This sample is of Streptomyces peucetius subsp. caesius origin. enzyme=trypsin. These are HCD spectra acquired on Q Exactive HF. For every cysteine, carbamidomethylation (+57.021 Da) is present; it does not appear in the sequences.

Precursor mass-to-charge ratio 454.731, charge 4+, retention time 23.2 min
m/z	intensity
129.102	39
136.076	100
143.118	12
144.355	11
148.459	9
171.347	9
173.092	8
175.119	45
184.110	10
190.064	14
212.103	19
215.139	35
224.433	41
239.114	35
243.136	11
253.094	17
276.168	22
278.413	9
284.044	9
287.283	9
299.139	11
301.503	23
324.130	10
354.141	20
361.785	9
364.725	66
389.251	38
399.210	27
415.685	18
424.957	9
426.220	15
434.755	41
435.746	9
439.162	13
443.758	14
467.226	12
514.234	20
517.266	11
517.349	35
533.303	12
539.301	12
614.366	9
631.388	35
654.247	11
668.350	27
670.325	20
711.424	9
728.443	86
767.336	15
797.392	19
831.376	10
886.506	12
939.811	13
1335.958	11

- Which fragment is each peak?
  175.119 is y1+ +R, 276.168 is y2+ +T, 389.251 is y3+ +L, 517.349 is y4+ +K, 631.388 is y5+ +N, 728.443 is y6+ +P, 364.725 is y6++, 886.506 is y8+ +GT, 443.758 is y8++, 215.139 is b2+ +IT, 467.226 is b4+ +HD, 767.336 is b7+ +ADN, 614.366 is y5-NH3+, 711.424 is y6-NH3+, 434.755 is y8-H2O++, 184.110 is internal-PN-CO, 212.103 is internal-PN, 239.114 is internal-TH, 253.094 is internal-HD, 324.130 is internal-HDA, 354.141 is internal-THD, 136.076 is imm. Y

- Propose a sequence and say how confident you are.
  * ITHDADNYGTPNKLTR (confidence 0.99)

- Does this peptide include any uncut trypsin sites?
  Missed after K13; count 1.

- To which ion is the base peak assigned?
  The ion observed at m/z 136.076 is imm. Y. It represents the immonium ion of tyrosine.

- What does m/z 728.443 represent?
  The annotation at m/z 728.443 is y6+, which stands for the last 6 residues (PNKLTR), charge 1+.

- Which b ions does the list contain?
  b2, b4 and b7.